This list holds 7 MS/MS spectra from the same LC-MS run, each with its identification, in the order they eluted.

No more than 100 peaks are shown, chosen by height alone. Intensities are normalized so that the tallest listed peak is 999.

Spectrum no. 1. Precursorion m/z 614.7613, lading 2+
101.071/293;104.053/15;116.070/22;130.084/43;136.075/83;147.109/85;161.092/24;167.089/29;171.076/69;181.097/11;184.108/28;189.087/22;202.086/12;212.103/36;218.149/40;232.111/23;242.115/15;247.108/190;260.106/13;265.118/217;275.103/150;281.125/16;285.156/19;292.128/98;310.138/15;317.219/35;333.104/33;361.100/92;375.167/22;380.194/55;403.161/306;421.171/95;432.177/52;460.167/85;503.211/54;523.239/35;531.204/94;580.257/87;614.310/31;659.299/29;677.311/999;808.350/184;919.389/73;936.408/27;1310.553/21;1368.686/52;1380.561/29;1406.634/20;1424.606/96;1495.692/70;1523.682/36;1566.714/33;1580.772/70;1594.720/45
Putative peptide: EYQMPGGC(mmts)VAK, 0.99
Calculated mass: 1227.5086 Da; Explained intensity: 71%; Bond coverage: 7 of 10; Observed mass: 1227.508 Da
Peak labels:
218.149,y2
317.219,y3
523.239,y5
580.257,y6
677.311,y7
808.350,y8
936.408,y9
421.171,b3
130.084,y1-NH3
919.389,y9-NH3
275.103,b2-H2O
403.161,b3-H2O
265.118,a2
212.103,PGG internal
232.111,QM-CO internal
260.106,QM internal
292.128,YQ internal
361.100,PGGC(mmts) internal
460.167,PGGC(mmts)V internal
531.204,PGGC(mmts)VA internal
101.071,Imm-Q
104.053,Imm-M
136.075,Imm-Y

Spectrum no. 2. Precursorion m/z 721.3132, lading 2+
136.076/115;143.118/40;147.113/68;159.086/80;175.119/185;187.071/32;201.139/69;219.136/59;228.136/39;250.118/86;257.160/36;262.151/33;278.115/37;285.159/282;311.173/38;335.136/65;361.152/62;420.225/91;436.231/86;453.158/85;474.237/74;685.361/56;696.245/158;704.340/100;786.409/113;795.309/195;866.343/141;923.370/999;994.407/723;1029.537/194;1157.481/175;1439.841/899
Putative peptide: LGNYAGAVQDC(mmts)ER, 0.99
Calculated mass: 1440.6126 Da; Explained intensity: 62%; Bond coverage: 8 of 12; Observed mass: 1440.612 Da
Peak labels:
175.119,y1
453.158,y3
696.245,y5
795.309,y6
866.343,y7
923.370,y8
994.407,y9
1157.481,y10
285.159,b3
143.118,a2
257.160,a3
228.136,VQ internal
250.118,NY-CO internal
278.115,NY internal
335.136,GNY internal
136.076,Imm-Y

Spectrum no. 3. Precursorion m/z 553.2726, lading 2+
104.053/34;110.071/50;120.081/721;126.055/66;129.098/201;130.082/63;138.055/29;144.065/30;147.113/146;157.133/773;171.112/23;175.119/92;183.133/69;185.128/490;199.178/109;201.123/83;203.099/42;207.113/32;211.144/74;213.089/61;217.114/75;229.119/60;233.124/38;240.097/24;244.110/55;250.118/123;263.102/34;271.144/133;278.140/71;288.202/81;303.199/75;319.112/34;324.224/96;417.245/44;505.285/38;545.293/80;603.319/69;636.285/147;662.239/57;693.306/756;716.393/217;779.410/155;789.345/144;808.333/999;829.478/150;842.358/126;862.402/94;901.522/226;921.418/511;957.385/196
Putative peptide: ALIDGPC(mmts)SGVK, 0.99
Calculated mass: 1104.5308 Da; Explained intensity: 51%; Bond coverage: 6 of 10; Observed mass: 1104.531 Da
Peak labels:
147.113,y1
303.199,y3
636.285,y6
693.306,y7
808.333,y8
921.418,y9
185.128,b2
842.358,b9-H2O
157.133,a2
201.123,ID-CO internal
229.119,ID internal

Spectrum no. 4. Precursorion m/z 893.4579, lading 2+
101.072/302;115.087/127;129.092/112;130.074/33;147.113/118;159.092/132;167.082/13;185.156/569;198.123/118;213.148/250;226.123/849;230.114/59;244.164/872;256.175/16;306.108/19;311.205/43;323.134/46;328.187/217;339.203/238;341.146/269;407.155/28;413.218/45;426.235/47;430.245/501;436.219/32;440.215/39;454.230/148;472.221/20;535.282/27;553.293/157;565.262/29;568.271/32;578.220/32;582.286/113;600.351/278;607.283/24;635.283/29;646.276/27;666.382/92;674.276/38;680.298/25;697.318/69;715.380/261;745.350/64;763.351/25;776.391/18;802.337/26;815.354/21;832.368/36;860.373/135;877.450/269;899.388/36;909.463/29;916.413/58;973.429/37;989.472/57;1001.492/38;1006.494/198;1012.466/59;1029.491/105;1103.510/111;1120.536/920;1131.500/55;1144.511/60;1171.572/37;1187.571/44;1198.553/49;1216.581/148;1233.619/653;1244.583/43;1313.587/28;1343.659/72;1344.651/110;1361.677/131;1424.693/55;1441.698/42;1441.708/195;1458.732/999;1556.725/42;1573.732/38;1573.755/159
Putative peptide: IVDPQINEYNGIWPK, 0.99
Calculated mass: 1784.9097 Da; Explained intensity: 64%; Bond coverage: 11 of 14; Observed mass: 1784.901 Da
Peak labels:
147.113,y1
244.164,y2
430.245,y3
600.351,y5
877.450,y7
1006.494,y8
1120.536,y9
1233.619,y10
1361.677,y11
1458.732,y12
1573.755,y13
328.187,b3
553.293,b5
666.382,b6
909.463,b8
413.218,y3-NH3
989.472,y8-NH3
1103.510,y9-NH3
1216.581,y10-NH3
1343.659,y11-H2O
1344.651,y11-NH3
1441.708,y12-NH3
1556.725,y13-NH3
535.282,b5-H2O
339.203,PQI internal
341.146,DPQ internal
407.155,NEY internal
440.215,VDPQ internal
454.230,DPQI internal
582.286,PQINE internal
745.350,PQINEY internal
159.092,Imm-W

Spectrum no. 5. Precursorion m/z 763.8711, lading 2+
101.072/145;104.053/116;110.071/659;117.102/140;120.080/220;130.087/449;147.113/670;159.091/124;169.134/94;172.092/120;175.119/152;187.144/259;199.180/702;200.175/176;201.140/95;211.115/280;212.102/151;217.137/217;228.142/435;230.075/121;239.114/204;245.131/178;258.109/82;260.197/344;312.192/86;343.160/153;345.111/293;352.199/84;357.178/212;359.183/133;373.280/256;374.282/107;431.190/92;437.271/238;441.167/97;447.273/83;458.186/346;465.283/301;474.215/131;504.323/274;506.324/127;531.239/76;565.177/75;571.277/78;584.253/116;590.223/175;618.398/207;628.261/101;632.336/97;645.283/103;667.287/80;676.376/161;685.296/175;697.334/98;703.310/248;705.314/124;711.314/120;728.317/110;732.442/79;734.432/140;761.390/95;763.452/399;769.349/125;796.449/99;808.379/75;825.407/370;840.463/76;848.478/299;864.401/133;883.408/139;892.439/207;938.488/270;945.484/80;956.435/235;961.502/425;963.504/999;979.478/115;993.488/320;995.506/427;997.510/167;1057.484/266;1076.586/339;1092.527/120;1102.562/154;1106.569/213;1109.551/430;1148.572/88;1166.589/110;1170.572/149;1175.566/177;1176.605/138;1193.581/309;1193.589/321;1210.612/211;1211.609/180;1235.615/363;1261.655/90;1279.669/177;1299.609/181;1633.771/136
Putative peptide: VQELTMQLFM(ox)DR, 0.90
Calculated mass: 1525.7269 Da; Explained intensity: 14%; Bond coverage: 7 of 11; Observed mass: 1525.728 Da
Peak labels:
175.119,y1
584.253,y4
697.334,y5
956.435,y7
1057.484,y8
1170.572,y9
1299.609,y10
357.178,b3
892.439,y7-CH4SO
993.488,y8-CH4SO
1106.569,y9-CH4SO
1235.615,y10-CH4SO
101.072,Imm-Q
104.053,Imm-M
120.080,Imm-F

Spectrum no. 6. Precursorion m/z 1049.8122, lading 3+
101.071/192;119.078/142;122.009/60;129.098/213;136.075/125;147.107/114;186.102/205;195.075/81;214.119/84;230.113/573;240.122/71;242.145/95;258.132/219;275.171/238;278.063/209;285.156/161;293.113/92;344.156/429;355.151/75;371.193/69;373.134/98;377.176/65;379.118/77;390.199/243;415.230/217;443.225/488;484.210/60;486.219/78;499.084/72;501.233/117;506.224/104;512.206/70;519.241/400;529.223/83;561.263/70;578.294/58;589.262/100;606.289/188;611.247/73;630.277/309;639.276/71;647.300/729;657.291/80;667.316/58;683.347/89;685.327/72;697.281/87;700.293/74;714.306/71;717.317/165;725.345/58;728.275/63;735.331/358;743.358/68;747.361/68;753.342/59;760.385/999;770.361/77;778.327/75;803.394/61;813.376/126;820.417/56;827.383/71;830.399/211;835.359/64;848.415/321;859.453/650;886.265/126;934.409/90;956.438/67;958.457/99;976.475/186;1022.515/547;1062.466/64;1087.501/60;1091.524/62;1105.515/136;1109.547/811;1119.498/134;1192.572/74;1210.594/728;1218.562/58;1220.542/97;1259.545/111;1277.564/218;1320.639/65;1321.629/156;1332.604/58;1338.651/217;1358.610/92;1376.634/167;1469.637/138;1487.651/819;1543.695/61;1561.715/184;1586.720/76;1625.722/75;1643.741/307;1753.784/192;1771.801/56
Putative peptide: TQNVYELQEDGVQGVC(mmts)QTSYVIQEDQK, 0.99
Calculated mass: 3146.4172 Da; Explained intensity: 78%; Bond coverage: 24 of 26; Observed mass: 3146.415 Da
Peak labels:
275.171,y2
390.199,y3
519.241,y4
647.300,y5
760.385,y6
859.453,y7
1022.515,y8
1109.547,y9
1210.594,y10
1338.651,y11
1487.651,y12
1586.720,y13
1643.741,y14
1771.801,y15
230.113,b2
344.156,b3
443.225,b4
606.289,b5
735.331,b6
848.415,b7
976.475,b8
1105.515,b9
1220.542,b10
1277.564,b11
1376.634,b12
1561.715,b14
501.233,y4-H2O
630.277,y5-NH3
743.358,y6-NH3
1320.639,y11-H2O
1321.629,y11-NH3
1469.637,y12-H2O
1625.722,y14-H2O
813.376,y14-H2O++
1753.784,y15-H2O
589.262,b5-NH3
717.317,b6-H2O
830.399,b7-H2O
958.457,b8-H2O
1087.501,b9-H2O
1259.545,b11-H2O
1543.695,b14-H2O
415.230,a4
578.294,a5
820.417,a7
214.119,NV internal
278.063,C(mmts)Q internal
285.156,GVQ internal
293.113,YE internal
371.193,ELQ internal
373.134,QED internal
486.219,LQED internal
506.224,NVYE internal
101.071,Imm-Q
136.075,Imm-Y

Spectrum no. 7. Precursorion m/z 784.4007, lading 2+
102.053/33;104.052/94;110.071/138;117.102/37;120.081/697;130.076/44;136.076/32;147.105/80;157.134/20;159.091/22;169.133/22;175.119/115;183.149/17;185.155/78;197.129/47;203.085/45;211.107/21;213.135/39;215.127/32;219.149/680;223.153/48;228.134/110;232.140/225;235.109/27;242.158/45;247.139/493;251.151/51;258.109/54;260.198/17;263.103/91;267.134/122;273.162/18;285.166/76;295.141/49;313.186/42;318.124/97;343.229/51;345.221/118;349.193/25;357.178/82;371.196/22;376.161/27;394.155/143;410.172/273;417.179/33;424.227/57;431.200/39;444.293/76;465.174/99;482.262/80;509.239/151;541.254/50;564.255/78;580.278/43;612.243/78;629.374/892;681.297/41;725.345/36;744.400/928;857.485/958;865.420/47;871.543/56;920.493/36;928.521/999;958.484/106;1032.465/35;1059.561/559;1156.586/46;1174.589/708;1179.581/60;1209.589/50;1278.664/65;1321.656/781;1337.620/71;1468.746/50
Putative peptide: VFFDMAIDGQVIGR, 0.99
Calculated mass: 1566.7864 Da; Explained intensity: 73%; Bond coverage: 11 of 13; Observed mass: 1566.787 Da
Peak labels:
175.119,y1
232.140,y2
345.221,y3
444.293,y4
629.374,y6
744.400,y7
857.485,y8
928.521,y9
1059.561,y10
1174.589,y11
1321.656,y12
509.239,b4
1156.586,y11-H2O
219.149,a2
203.085,MA internal
228.134,QV internal
235.109,FD-CO internal
263.103,FD internal
357.178,AIDG internal
410.172,FFD internal
104.052,Imm-M
120.081,Imm-F

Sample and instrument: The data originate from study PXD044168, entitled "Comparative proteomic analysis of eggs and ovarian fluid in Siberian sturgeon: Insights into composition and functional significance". This sample is of Acipenser baerii origin. Comparative proteomic study of eggs and ovarian fluid collected from the same five hormonally stimulated Siberian sturgeon females in the spawning season. The aim was to characterise the protein composition of both materials and identify differentially abundant proteins and their functions. The proteins had been digested by trypsin. Acquisition instrument: Orbitrap Exploris 480.